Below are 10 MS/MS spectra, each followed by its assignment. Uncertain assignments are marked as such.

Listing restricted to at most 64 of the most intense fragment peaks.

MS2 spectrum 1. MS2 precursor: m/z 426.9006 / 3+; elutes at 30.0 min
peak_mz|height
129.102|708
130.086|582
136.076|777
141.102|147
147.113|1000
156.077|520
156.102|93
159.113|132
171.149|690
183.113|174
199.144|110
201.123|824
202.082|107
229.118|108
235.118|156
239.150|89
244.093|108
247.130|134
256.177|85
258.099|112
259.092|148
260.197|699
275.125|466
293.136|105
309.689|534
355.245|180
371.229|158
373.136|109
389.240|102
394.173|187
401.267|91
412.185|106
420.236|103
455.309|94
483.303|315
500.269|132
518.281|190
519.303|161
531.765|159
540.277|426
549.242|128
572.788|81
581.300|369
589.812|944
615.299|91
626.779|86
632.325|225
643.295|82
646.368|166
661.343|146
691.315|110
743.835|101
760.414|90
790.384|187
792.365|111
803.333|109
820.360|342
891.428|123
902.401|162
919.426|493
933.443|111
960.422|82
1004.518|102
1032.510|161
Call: VVRQYNEELK picked at isotope +1 (confidence 0.99)
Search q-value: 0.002; Protein's organism: Trichoplusia ni
What each peak is:
- y1, 147.113
- y2, 260.197
- y3, 389.240
- y4, 518.281
- y5, 632.325
- y8^2, 540.277
- y9^2, 589.812
- b2, 199.144
- b3, 355.245
- b4, 483.303
- b5, 646.368
- b6, 760.414
- y1-H2O, 129.102
- y1-NH3, 130.086
- y3-H2O, 371.229
- y4-H2O, 500.269
- y5-NH3, 615.299
- y8-NH3^2, 531.765
- y9-NH3^2, 581.300
- a2, 171.149
- a4, 455.309
- NE internal, 244.093
- VR internal, 256.177
- EE internal, 259.092
- NEE internal, 373.136
- imm. Y, 136.076

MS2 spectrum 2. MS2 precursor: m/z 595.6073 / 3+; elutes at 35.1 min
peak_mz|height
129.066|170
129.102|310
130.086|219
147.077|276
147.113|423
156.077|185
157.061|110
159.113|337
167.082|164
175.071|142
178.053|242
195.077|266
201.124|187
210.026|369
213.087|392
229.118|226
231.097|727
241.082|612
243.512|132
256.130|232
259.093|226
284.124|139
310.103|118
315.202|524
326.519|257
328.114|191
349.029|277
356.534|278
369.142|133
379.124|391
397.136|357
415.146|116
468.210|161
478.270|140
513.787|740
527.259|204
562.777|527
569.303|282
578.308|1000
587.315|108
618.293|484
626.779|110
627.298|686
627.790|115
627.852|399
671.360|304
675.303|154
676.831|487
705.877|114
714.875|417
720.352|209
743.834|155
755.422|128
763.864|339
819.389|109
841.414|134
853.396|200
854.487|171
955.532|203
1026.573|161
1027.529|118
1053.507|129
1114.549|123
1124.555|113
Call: EESSVEATVTRNS(+79.97)PAK (confidence 0.90); else EESSVEATVT(+79.97)RNSPAK (confidence 0.05)
Precursor mass error: +0.6 ppm; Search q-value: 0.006; Protein's organism: Trichoplusia ni
What each peak is, assuming the first:
- y1, 147.113
- y3, 315.202
- y7, 853.396
- y9, 1053.507
- y9^2, 527.259
- y10, 1124.555
- y10^2, 562.777
- y11^2, 627.298
- y12^2, 676.831
- y13^2, 720.352
- y14^2, 763.864
- b2, 259.093
- y1-H2O, 129.102
- y1-NH3, 130.086
- y2-NH3, 201.124
- y7-H3PO4, 755.422
- y8-H3PO4, 854.487
- y9-H3PO4, 955.532
- y9-H3PO4^2, 478.270
- y10-H3PO4, 1026.573
- y10-H3PO4^2, 513.787
- y11-H3PO4^2, 578.308
- y11-H2O^2, 618.293
- y13-H3PO4^2, 671.360
- y14-H3PO4^2, 714.875
- y15-H2O^2, 819.389
- b2-H2O, 241.082
- b3-H2O, 328.114
- b4-H2O, 415.146
- a2, 231.097
- SS-CO internal, 147.077
- SS-H2O internal, 157.061
- SS internal, 175.071
- VE internal, 229.118

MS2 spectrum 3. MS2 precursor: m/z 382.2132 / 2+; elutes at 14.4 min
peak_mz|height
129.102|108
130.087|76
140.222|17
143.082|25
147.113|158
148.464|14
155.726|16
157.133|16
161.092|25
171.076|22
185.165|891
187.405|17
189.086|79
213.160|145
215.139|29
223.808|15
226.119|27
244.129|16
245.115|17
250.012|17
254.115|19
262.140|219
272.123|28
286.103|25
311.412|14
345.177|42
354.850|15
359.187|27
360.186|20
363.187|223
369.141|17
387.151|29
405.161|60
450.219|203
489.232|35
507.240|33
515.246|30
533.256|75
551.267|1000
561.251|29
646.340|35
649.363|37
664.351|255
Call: VITSTDK (confidence 0.99)
Precursor mass error: -0.6 ppm; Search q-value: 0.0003; Protein's organism: Trichoplusia ni
What each peak is:
- y1, 147.113
- y2, 262.140
- y3, 363.187
- y4, 450.219
- y5, 551.267
- y6, 664.351
- b2, 213.160
- y1-H2O, 129.102
- y1-NH3, 130.087
- y2-H2O, 244.129
- y2-NH3, 245.115
- y3-H2O, 345.177
- y5-H2O, 533.256
- y6-H2O, 646.340
- a2, 185.165
- TS-CO internal, 161.092
- TS-H2O internal, 171.076
- TS internal, 189.086
- IT internal, 215.139
- TSTD internal, 405.161

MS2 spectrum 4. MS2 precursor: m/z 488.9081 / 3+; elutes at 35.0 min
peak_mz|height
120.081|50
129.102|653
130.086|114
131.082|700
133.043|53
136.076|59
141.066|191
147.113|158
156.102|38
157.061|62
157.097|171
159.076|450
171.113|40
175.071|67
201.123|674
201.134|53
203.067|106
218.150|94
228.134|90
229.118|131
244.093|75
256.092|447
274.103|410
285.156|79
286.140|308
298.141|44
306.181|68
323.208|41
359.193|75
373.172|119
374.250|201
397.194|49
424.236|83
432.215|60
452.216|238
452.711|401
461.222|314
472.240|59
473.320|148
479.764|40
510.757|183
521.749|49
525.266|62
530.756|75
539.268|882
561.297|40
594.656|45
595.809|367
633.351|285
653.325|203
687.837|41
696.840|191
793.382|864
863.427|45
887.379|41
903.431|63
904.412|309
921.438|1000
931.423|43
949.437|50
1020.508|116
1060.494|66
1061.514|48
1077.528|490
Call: ASDIGVQC(+57.02)C(+57.02)VRAK picked at isotope +1 (confidence 0.99)
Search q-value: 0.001; Protein's organism: Trichoplusia ni
What each peak is:
- y1, 147.113
- y2, 218.150
- y3, 374.250
- y4, 473.320
- y5, 633.351
- y6, 793.382
- y6^2, 397.194
- y7, 921.438
- y7^2, 461.222
- y8, 1020.508
- y8^2, 510.757
- y9, 1077.528
- y9^2, 539.268
- y10^2, 595.809
- y11^2, 653.325
- y12^2, 696.840
- b2, 159.076
- b3, 274.103
- y1-H2O, 129.102
- y1-NH3, 130.086
- y2-NH3, 201.123
- y7-NH3, 904.412
- y7-NH3^2, 452.711
- y9-NH3, 1060.494
- y9-NH3^2, 530.756
- y12-H2O^2, 687.837
- b2-H2O, 141.066
- b3-H2O, 256.092
- b6-H2O, 525.266
- a2, 131.082
- GV internal, 157.097
- IG internal, 171.113
- SD-CO internal, 175.071
- SD internal, 203.067
- VQ internal, 228.134
- DI internal, 229.118
- GVQ internal, 285.156
- DIG internal, 286.140
- SDIG internal, 373.172
- imm. C(cam), 133.043

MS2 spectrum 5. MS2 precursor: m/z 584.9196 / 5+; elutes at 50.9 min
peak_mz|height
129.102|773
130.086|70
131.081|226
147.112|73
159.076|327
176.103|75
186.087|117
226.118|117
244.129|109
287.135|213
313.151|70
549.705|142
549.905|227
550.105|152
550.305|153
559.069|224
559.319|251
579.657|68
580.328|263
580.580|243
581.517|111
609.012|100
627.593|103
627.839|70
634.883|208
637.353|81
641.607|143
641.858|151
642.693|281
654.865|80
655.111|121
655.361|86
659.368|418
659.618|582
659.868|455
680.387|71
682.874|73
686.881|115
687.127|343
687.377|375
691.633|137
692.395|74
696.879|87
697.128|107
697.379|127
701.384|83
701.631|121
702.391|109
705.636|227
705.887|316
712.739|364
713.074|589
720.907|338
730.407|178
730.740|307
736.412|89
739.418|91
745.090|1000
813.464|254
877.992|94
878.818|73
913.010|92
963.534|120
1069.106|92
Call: TGQASDKPPLTAQGKGN(+0.98)GQRPLLGPRFK (confidence 0.90)
Precursor mass error: -2.1 ppm; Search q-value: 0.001; Protein's organism: Trichoplusia ni
What each peak is:
- y1, 147.112
- y11^2, 634.883
- y12^2, 692.395
- y13^2, 720.907
- y15^2, 813.464
- y17^2, 913.010
- y17^3, 609.012
- y18^2, 963.534
- y18^3, 642.693
- y19^3, 680.387
- y20^3, 712.739
- y21^3, 745.090
- y25^3, 878.818
- b2, 159.076
- b3, 287.135
- y1-H2O, 129.102
- y1-NH3, 130.086
- a2, 131.081
- precursor-NH3^5, 581.517
- y20^3 M+1, 713.074

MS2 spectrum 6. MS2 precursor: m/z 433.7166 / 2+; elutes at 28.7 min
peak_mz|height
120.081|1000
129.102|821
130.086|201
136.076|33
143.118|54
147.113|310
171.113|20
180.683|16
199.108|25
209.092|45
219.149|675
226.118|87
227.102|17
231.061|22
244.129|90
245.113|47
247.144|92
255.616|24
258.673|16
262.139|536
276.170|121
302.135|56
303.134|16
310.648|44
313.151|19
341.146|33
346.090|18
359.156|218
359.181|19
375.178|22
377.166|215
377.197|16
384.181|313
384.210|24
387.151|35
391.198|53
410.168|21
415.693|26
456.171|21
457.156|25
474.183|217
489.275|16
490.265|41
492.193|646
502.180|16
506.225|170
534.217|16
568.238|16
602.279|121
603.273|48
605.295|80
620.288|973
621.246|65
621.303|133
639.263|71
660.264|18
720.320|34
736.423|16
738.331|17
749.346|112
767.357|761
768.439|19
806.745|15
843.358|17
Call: VFKDDDK (confidence 0.99)
Precursor mass error: +0.6 ppm; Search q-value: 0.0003
What each peak is:
- y1, 147.113
- y2, 262.139
- y3, 377.166
- y4, 492.193
- y5, 620.288
- y5^2, 310.648
- y6, 767.357
- y6^2, 384.181
- b2, 247.144
- b4, 490.265
- b5, 605.295
- b6, 720.320
- y1-H2O, 129.102
- y1-NH3, 130.086
- y2-H2O, 244.129
- y2-NH3, 245.113
- y3-H2O, 359.156
- y4-H2O, 474.183
- y5-H2O, 602.279
- y5-NH3^2, 302.135
- y6-H2O, 749.346
- y6-H2O^2, 375.178
- a2, 219.149
- DD internal, 231.061
- FK internal, 276.170
- DDD internal, 346.090
- FKD internal, 391.198
- FKDD internal, 506.225
- imm. F, 120.081

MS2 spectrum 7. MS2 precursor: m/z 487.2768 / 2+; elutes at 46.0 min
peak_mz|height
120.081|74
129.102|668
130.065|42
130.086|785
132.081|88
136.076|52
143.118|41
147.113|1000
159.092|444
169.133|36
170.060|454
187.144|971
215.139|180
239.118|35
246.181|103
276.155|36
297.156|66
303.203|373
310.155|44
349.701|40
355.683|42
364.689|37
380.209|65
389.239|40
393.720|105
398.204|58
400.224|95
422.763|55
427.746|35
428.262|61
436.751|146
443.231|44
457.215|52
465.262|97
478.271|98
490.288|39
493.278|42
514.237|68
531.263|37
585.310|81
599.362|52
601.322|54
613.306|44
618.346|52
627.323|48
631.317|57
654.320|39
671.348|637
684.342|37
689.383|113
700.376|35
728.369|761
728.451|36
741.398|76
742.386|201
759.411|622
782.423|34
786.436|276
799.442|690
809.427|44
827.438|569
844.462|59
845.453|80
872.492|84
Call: TLGRQDGVK (confidence 0.99)
Precursor mass error: +3.9 ppm; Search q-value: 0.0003; Protein's organism: Trichoplusia ni
What each peak is:
- y1, 147.113
- y2, 246.181
- y3, 303.203
- y7, 759.411
- y7^2, 380.209
- y8, 872.492
- y8^2, 436.751
- b2, 215.139
- b4, 428.262
- b6, 671.348
- b7, 728.369
- b7^2, 364.689
- b8, 827.438
- y1-H2O, 129.102
- y1-NH3, 130.086
- y7-H2O, 741.398
- y7-NH3, 742.386
- y8-H2O^2, 427.746
- b6-NH3, 654.320
- b7-H2O^2, 355.683
- b8-H2O, 809.427
- a2, 187.144
- a7, 700.376
- a8, 799.442
- precursor-H2O^2, 478.271
- GRQD internal, 457.215

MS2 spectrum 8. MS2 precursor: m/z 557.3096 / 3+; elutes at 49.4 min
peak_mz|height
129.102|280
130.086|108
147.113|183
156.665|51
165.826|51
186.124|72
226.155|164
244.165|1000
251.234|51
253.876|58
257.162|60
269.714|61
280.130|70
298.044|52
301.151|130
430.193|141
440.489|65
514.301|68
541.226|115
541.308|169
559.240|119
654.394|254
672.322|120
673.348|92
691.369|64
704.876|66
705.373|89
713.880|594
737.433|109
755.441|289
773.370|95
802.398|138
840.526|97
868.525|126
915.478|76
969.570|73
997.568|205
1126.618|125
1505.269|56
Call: AARELLTLEEK(+57.02)DPK (confidence 0.30); else AARELLTLEE(+57.02)KDPK (confidence 0.20); else AARELLTLEEKD(+57.02)PK (confidence 0.20)
What each peak is, assuming the first:
- y1, 147.113
- y2, 244.165
- y5, 673.348
- y6, 802.398
- y7, 915.478
- b5, 541.308
- b6, 654.394
- b7, 755.441
- b8, 868.525
- b9, 997.568
- b10, 1126.618
- b12^2, 713.880
- y1-H2O, 129.102
- y1-NH3, 130.086
- y2-H2O, 226.155
- b7-H2O, 737.433
- b12-H2O^2, 704.876
- b12-NH3^2, 705.373
- a8, 840.526
- a9, 969.570
- K(+57.02)D internal, 301.151
- EK(+57.02)D internal, 430.193
- EEK(+57.02)D internal, 559.240

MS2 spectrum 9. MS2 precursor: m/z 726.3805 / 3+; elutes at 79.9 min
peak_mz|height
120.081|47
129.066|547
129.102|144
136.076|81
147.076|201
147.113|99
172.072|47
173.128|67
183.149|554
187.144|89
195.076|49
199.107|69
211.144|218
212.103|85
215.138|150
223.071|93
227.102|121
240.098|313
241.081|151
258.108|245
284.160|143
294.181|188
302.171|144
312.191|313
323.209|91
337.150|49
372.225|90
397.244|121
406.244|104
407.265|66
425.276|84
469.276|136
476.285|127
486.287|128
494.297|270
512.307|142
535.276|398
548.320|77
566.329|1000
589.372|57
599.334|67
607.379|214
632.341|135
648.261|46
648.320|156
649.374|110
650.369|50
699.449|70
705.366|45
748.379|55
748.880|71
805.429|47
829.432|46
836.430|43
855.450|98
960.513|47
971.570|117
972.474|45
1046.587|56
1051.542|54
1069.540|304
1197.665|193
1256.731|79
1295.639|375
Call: EQPITISIPEPPKT(+79.97)PPPQK (confidence 0.98)
Precursor mass error: +0.7 ppm; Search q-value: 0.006; Protein's organism: Trichoplusia ni
What each peak is:
- y1, 147.113
- y3, 372.225
- y4, 469.276
- y5, 566.329
- y9, 1069.540
- y9^2, 535.276
- y11, 1295.639
- y11^2, 648.320
- y13^2, 748.379
- y15^2, 855.450
- y17^2, 960.513
- b2, 258.108
- y1-H2O, 129.102
- y9-H3PO4, 971.570
- y9-H2O, 1051.542
- y9-H3PO4^2, 486.287
- y11-H3PO4, 1197.665
- y11-H3PO4^2, 599.334
- b2-H2O, 240.098
- b2-NH3, 241.081
- b3-H2O, 337.150
- PI-CO internal, 183.149
- IT-CO internal, 187.144
- PE-CO internal, 199.107
- PI internal, 211.144
- IT internal, 215.138
- PE internal, 227.102
- TIS-H2O internal, 284.160
- PIT-H2O internal, 294.181
- TIS internal, 302.171
- PIT internal, 312.191
- PPK internal, 323.209
- PITI internal, 425.276
- PITIS internal, 512.307
- y13^2 M+1, 748.880

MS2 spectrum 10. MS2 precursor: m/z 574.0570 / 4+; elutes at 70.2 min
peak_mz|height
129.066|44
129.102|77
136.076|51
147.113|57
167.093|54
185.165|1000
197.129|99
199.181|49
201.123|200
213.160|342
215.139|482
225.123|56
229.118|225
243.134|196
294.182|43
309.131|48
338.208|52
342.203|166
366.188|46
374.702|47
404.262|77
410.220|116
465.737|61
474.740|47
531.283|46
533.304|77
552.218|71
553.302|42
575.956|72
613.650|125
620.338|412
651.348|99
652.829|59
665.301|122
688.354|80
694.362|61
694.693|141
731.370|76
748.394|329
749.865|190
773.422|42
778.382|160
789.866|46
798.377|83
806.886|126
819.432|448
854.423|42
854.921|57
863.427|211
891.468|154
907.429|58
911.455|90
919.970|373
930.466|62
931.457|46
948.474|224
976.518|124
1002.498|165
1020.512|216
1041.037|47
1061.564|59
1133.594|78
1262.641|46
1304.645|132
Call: IVEILLNH(+57.02)GADIEAQSERTK (confidence 0.70)
What each peak is:
- y1, 147.113
- y3, 404.262
- y4, 533.304
- y5, 620.338
- y6, 748.394
- y6^2, 374.702
- y7, 819.432
- y7^2, 410.220
- y8, 948.474
- y8^2, 474.740
- y9, 1061.564
- y9^2, 531.283
- y12, 1304.645
- y12^2, 652.829
- y13^2, 749.865
- y14^2, 806.886
- y15^2, 863.427
- y15^3, 575.956
- y16^2, 919.970
- y16^3, 613.650
- y17^2, 976.518
- y17^3, 651.348
- y18^2, 1041.037
- y18^3, 694.362
- b2, 213.160
- b3, 342.203
- b14^2, 773.422
- y1-H2O, 129.102
- y6-NH3, 731.370
- y6-NH3^2, 366.188
- y8-H2O, 930.466
- y8-H2O^2, 465.737
- y14-NH3^2, 798.377
- y15-H2O^2, 854.423
- y15-NH3^2, 854.921
- y16-NH3^2, 911.455
- a2, 185.165
- GA internal, 129.066
- VE-CO internal, 201.123
- EI-CO internal, 215.139
- EI-H2O internal, 225.123
- VE internal, 229.118
- EI internal, 243.134
- NH(+57.02) internal, 309.131
- y18^3 M+1, 694.693

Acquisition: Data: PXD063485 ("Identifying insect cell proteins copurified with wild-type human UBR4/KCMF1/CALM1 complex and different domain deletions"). Taxon: Trichoplusia ni. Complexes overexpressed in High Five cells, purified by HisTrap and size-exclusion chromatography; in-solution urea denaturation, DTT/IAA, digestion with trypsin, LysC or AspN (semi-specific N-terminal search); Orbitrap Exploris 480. Recorded for this sample: strain: High Five cells; material: purified recombinant human UBR4/KCMF1/CALM1 complex with copurified insect proteins; extract: HisTrap affinity and size-exclusion purification. Protease used: trypsin. Which instrument and fragmentation? Orbitrap Exploris 480 and HCD.